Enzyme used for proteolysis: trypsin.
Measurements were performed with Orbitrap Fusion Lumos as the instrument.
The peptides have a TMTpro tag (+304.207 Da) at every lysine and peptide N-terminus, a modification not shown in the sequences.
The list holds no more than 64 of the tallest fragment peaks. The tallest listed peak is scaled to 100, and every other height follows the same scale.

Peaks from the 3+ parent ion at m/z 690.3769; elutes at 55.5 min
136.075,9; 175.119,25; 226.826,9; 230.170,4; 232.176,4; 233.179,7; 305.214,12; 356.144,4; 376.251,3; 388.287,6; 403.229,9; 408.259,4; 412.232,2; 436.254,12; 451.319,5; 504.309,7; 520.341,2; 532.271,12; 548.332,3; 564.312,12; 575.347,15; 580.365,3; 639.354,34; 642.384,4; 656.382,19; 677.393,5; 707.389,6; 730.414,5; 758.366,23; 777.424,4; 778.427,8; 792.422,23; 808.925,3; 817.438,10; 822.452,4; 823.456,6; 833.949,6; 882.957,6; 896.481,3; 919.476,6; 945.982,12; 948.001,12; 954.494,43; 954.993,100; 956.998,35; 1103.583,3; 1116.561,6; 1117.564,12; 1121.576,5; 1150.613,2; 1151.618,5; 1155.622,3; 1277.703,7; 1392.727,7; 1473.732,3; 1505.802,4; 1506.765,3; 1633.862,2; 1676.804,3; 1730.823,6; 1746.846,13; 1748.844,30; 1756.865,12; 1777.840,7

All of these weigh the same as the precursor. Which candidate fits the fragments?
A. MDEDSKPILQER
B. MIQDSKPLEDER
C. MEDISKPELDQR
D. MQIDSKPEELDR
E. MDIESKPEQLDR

D fits best. Number of matched b and y ions: 5 for A, 12 for B, 5 for C, 17 for D and 7 for E.

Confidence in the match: 99%
What each peak is:
175.119 y1
403.229 y3
532.271 y4
758.366 y6
1277.703 y8
639.354 y8++
1392.727 y9
1505.802 y10
1633.862 y11
817.438 y11++
436.254 b1
564.312 b2
677.393 b3
792.422 b4
656.382 b6++
833.949 b9++
948.001 b11++
808.925 y11-NH3++
408.259 a1
356.144 int(PEE)
305.214 tag ion